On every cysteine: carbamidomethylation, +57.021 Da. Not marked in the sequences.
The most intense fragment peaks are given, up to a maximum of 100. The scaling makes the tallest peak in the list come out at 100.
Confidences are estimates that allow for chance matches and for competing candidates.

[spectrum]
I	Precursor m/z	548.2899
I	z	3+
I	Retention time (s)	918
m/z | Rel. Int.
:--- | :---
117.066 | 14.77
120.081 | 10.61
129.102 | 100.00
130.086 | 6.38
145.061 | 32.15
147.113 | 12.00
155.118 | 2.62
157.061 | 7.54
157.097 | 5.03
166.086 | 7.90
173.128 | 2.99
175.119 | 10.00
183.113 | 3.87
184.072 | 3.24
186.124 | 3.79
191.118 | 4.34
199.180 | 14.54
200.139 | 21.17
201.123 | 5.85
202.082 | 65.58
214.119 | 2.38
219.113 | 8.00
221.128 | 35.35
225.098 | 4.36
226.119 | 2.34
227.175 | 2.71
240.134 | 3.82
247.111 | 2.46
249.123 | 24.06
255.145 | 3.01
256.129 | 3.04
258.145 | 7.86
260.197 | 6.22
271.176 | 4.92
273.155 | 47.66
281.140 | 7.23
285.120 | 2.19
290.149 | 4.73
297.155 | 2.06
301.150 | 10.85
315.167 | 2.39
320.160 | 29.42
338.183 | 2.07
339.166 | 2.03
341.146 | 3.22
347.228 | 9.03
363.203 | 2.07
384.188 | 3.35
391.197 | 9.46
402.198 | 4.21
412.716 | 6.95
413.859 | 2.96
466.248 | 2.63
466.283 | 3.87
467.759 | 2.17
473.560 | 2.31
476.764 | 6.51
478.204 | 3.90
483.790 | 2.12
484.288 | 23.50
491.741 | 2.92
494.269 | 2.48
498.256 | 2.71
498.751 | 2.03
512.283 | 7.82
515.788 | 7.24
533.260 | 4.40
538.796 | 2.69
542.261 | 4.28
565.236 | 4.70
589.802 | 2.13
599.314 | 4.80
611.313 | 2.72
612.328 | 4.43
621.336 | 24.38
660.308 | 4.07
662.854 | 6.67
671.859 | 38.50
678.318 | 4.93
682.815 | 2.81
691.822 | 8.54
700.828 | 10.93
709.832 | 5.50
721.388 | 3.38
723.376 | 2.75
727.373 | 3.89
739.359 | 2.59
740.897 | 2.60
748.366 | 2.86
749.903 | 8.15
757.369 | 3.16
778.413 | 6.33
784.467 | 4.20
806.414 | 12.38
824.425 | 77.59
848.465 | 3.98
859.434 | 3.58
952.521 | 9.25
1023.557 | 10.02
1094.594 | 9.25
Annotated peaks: 147.113 = y1 +K | 260.197 = y2 +L | 347.228 = y3 +S | 484.288 = y4 +H | 599.314 = y5 +D | 727.373 = y6 +Q | 824.425 = y7 +P | 412.716 = y7++ | 952.521 = y8 +K | 476.764 = y8++ | 1023.557 = y9 +A | 512.283 = y9++ | 1094.594 = y10 +A | 621.336 = y11++ +F | 671.859 = y12++ +T | 721.388 = y13++ +V | 749.903 = y14++ +G | 778.413 = y15++ +G | 145.061 = b2 +SG | 202.082 = b3 +G | 301.150 = b4 +V | 402.198 = b5 +T | 129.102 = y1-H2O | 130.086 = y1-NH3 | 806.414 = y7-H2O | 467.759 = y8-H2O++ | 538.796 = y10-H2O++ | 612.328 = y11-H2O++ | 662.854 = y12-H2O++ | 740.897 = y14-H2O++ | 184.072 = b3-H2O | 384.188 = b5-H2O | 117.066 = a2 | 273.155 = a4 | 157.097 = int. GV | 173.128 = int. VT-CO | 183.113 = int. VT-H2O | 191.118 = int. FA-CO | 200.139 = int. AK | 201.123 = int. VT | 214.119 = int. GGV | 219.113 = int. FA | 221.128 = int. TF-CO | 225.098 = int. HS | 226.119 = int. PQ | 240.134 = int. GVT-H2O | 249.123 = int. TF | 258.145 = int. GVT | 271.176 = int. AAK | 290.149 = int. FAA | 315.167 = int. GGVT | 320.160 = int. TFA | 338.183 = int. HSL | 341.146 = int. PQD | 391.197 = int. TFAA | 478.204 = int. PQDH | 565.236 = int. PQDHS | 678.318 = int. PQDHSL | 120.081 = imm(F)
Likeliest peptide: SGGVTFAAKPQDHSLK
Estimated probability: 99%
Modifications: none; Monoisotopic mass: 1641.8475 Da; Backbone bonds with an ion: 15 of 15; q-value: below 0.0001; From protein: Large ribosomal subunit protein uL4 (rplD, B6EPS6); Residues: 79-94; Residues whose order the peaks leave open: none

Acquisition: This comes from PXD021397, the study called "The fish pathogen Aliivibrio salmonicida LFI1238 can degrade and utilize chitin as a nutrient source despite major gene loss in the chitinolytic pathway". Sampled organism(s): Aliivibrio salmonicida LFI1238. Digestion protease: trypsin. Instrument: Q Exactive; fragmentation: HCD.